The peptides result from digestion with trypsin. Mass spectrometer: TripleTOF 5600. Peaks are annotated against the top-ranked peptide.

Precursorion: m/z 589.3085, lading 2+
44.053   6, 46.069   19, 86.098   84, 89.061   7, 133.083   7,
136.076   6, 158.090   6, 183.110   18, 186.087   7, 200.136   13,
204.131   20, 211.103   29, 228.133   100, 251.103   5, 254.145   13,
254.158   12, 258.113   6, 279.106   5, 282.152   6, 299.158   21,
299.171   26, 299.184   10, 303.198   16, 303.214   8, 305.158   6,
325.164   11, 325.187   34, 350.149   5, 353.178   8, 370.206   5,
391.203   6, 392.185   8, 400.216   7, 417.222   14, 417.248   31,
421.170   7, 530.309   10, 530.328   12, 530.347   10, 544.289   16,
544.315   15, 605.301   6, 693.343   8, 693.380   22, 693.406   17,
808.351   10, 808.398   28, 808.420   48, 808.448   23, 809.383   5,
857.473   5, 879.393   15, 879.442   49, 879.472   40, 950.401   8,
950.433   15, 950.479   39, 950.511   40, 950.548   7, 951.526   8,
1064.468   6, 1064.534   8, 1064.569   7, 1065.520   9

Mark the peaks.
[(204.131, "y2"), (303.198, "y3"), (417.248, "y4"), (530.328, "y5"), (693.406, "y6"), (808.420, "y7"), (879.472, "y8"), (950.479, "y9"), (1064.534, "y10"), (228.133, "b2"), (299.171, "b3"), (370.206, "b4"), (400.216, "y4-17"), (211.103, "b2-17"), (282.152, "b3-17"), (353.178, "b4-17"), (200.136, "a2"), (158.090, "internal NA-28"), (186.087, "internal NA"), (391.203, "internal YIN"), (392.185, "internal DYI"), (421.170, "internal AADY"), (86.098, "Imm-L/I"), (136.076, "Imm-Y"), (1065.520, "y10 13C")]

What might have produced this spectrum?
LNAADYINVGK (prob. 0.99)

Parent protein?
Glutamyl-tRNA(Gln) amidotransferase subunit A (gatA, A5VLG3, Limosilactobacillus reuteri), residues 109 to 119.

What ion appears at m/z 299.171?
The ion b3 gives the peak at m/z 299.171; it corresponds to the first 3 residues (LNA), charge 1+.

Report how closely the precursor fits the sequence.
The theoretical value, m/z 589.3142, yields a relative error of -9.7 ppm.